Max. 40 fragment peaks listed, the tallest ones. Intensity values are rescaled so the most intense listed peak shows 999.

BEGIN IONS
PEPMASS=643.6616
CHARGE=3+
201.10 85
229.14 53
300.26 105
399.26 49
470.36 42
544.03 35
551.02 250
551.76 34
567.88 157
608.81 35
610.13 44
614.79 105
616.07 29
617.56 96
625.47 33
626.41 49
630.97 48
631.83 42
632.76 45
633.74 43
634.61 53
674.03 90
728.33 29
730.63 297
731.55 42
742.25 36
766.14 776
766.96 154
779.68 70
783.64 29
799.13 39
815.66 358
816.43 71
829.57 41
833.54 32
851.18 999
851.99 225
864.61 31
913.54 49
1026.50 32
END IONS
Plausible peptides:
- DIAVAIQDYIHEEEKR - 90%
Mods: none | Formula: C84H133N23O29 | Monoisotopic mass: 1927.9640 Da | Residues whose order the peaks leave open: D1-I2, D8-R16
Peaks accounted for: 851.18: y(14)(2+); 766.14: y(12)(2+); 815.66: y(13)(2+); 730.63: y(11)(2+); 567.88: y(14)(3+); 300.26: b(3); 674.03: y(10)(2+); 201.10: a(2); 229.14: b(2); 399.26: b(4); 610.13: y(9)(2+); 470.36: b(5)

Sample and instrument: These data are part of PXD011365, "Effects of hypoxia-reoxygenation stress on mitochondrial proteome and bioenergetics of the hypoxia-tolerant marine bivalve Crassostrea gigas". Source species: Magallana gigas. Recorded for this sample: material: gill mitochondria; extract: phosphoprotein-enriched mitochondrial proteins. The enzyme used for digestion was trypsin. MS2 resolution: low (0.5 m/z tolerance).